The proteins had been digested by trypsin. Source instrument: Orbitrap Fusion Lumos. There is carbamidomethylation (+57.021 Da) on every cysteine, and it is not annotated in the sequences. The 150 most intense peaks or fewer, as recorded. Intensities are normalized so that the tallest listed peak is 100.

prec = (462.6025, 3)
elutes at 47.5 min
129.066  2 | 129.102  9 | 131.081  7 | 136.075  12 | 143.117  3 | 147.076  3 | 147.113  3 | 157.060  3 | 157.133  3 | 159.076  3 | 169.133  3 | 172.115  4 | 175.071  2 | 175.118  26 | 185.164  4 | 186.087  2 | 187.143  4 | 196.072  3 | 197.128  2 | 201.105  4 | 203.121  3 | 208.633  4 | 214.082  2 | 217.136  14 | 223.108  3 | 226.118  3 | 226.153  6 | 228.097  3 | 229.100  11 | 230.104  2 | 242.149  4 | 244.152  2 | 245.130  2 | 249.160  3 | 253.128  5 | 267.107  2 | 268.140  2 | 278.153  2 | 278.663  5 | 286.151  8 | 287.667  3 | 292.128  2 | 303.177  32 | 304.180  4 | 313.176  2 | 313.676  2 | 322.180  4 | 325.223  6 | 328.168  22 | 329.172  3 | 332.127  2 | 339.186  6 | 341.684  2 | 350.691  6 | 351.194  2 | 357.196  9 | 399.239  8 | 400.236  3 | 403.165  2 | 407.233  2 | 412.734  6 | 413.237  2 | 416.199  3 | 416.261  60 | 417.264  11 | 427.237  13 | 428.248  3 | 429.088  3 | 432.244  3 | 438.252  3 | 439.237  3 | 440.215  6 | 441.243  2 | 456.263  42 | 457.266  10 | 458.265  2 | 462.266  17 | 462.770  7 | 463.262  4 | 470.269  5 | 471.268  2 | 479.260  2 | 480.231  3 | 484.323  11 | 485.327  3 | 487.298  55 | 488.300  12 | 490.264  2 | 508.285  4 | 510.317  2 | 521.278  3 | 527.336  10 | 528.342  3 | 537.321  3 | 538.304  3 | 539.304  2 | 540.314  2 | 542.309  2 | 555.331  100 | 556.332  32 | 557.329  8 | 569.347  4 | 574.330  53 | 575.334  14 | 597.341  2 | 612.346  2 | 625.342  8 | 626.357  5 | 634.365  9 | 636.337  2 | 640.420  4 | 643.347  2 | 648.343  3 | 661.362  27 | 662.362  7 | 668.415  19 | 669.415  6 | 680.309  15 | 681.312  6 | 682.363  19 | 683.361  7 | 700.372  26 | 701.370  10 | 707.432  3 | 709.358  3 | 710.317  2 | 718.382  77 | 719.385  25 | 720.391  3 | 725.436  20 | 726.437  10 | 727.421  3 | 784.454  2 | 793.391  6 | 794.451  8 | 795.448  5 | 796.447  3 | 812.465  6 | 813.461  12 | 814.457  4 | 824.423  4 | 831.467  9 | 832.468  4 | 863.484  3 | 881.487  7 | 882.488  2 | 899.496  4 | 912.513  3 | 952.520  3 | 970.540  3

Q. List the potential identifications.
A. KPMVVLGSSALQR (very high)

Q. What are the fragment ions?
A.
131.081 → int(SA-CO)
147.076 → int(SS-CO)
157.060 → int(SS-H2O)
159.076 → int(SA)
175.071 → int(SS)
175.118 → y1
201.105 → int(PM-CO)
208.633 → y3²⁺
226.153 → b2
229.100 → int(PM)
230.104 → int(PM) M+1
242.149 → int(LQ)
244.152 → y4²⁺
278.663 → y5-H2O²⁺
286.151 → y2-NH3
287.667 → y5²⁺
303.177 → y2
304.180 → y2 M+1
322.180 → y6-H2O²⁺
328.168 → int(PMV)
329.172 → int(PMV) M+1
339.186 → b3-H2O
350.691 → y7-H2O²⁺
351.194 → y7-H2O²⁺ M+1
357.196 → b3
399.239 → y3-NH3
407.233 → y8-H2O²⁺
416.261 → y3
417.264 → y3 M+1
427.237 → int(PMVV)
438.252 → b4-H2O
439.237 → b4-NH3
456.263 → b4
457.266 → b4 M+1
458.265 → b4 M+2
470.269 → y4-NH3
471.268 → y4-NH3 M+1
487.298 → y4
488.300 → y4 M+1
527.336 → a5
528.342 → a5 M+1
537.321 → b5-H2O
538.304 → b5-NH3
542.309 → b11²⁺
555.331 → b5
556.332 → b5 M+1
574.330 → y5
575.334 → y5 M+1
597.341 → b12-H2O²⁺
640.420 → a6
643.347 → y6-H2O
661.362 → y6
662.362 → y6 M+1
668.415 → b6
669.415 → b6 M+1
700.372 → y7-H2O
701.370 → y7-H2O M+1
707.432 → b7-H2O
718.382 → y7
719.385 → y7 M+1
720.391 → y7 M+2
725.436 → b7
726.437 → b7 M+1
794.451 → b8-H2O
795.448 → b8-H2O M+1
796.447 → b8-H2O M+2
812.465 → b8
813.461 → y8-H2O
814.457 → y8-H2O M+1
831.467 → y8
832.468 → y8 M+1
881.487 → b9-H2O
882.488 → b9-H2O M+1
899.496 → b9
952.520 → b10-H2O
970.540 → b10

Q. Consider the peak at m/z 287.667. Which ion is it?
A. m/z 287.667: y5²⁺, the last 5 residues (SALQR), charge 2+.